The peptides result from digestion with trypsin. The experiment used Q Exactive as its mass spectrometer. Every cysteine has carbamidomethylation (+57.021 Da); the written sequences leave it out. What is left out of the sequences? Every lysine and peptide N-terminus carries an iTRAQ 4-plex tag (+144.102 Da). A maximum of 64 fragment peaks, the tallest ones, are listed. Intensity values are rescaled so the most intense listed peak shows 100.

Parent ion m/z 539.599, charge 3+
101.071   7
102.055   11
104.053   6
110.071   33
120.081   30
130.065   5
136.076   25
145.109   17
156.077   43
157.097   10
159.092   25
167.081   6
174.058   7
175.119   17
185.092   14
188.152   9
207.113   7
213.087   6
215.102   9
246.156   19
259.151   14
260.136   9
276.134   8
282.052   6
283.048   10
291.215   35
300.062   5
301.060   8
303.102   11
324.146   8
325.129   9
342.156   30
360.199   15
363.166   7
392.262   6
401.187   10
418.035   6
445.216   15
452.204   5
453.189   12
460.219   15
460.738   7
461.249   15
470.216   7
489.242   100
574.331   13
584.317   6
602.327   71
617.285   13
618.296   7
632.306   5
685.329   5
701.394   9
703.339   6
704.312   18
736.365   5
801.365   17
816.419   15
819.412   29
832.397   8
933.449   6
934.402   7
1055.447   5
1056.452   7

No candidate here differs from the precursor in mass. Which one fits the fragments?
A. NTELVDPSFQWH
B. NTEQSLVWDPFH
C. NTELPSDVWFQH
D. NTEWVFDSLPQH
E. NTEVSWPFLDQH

A = NTELVDPSFQWH. Series b and y, matched ions: 13 for A, 4 for B, 6 for C, 4 for D and 4 for E.

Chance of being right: 99%
Annotated peaks:
* 101.071 = Q immonium
* 102.055 = E immonium
* 110.071 = H immonium
* 120.081 = F immonium
* 145.109 = intact tag
* 156.077 = y1
* 157.097 = internal PS-CO
* 159.092 = W immonium
* 167.081 = internal PS-H2O
* 185.092 = internal PS
* 213.087 = internal DP
* 215.102 = internal VD
* 259.151 = b1
* 276.134 = internal FQ
* 324.146 = y2-H2O
* 342.156 = y2
* 360.199 = b2
* 363.166 = internal SFQ
* 401.187 = y6²⁺
* 452.204 = y3-H2O
* 453.189 = y3-NH3
* 460.219 = internal PSFQ
* 461.249 = a3
* 470.216 = y3
* 489.242 = b3
* 574.331 = a4
* 584.317 = b4-H2O
* 602.327 = b4
* 617.285 = y4
* 701.394 = b5
* 704.312 = y5
* 801.365 = y6
* 816.419 = b6